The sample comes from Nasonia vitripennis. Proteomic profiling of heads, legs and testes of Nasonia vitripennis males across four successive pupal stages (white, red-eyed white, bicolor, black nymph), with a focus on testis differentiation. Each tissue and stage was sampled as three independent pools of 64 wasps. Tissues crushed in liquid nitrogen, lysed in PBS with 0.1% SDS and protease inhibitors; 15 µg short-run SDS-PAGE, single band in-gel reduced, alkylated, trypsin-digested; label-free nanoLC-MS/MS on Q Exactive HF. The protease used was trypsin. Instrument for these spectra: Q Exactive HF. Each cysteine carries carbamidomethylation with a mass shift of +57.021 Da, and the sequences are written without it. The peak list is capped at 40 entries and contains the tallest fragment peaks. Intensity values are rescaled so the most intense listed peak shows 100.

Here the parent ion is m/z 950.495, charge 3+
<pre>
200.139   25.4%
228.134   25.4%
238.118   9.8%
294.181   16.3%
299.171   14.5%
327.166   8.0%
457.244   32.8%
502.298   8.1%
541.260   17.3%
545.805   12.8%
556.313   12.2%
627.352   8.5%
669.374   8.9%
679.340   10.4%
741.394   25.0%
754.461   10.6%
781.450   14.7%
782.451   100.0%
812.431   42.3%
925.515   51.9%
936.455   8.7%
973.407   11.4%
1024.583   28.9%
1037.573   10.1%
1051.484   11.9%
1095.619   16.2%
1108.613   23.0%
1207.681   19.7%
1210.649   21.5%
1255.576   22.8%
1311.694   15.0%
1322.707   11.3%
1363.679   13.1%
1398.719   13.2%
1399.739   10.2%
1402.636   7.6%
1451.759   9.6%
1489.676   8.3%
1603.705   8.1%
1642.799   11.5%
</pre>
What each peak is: 200.14 (internal NI-CO) | 228.13 (internal NI) | 294.18 (y2) | 299.17 (internal LAN) | 327.17 (internal PASA) | 457.24 (y3) | 541.26 (internal PASAVD) | 545.81 (b11-H2O^2) | 556.31 (y4) | 627.35 (y5) | 669.37 (b6) | 741.39 (y6) | 754.46 (a7) | 782.45 (b7) | 812.43 (y7) | 925.52 (y8) | 1024.58 (y9) | 1037.57 (b10) | 1095.62 (y10) | 1108.61 (b11) | 1207.68 (b12) | 1210.65 (y11) | 1311.69 (y12) | 1322.71 (b13) | 1398.72 (y13) | 1451.76 (b14) | 1642.80 (y15)
Assignment: GNIRDLLPASAVDESTDAVLANAVYFK
ID confidence: 0.99
Molecular formula: C126H201N33O42 | Bonds covered: 18 of 26 | Protein: Serpin domain-containing protein (A0A7M6UNT5) | Protein positions: 185-211 | Observed mass: 2848.463 Da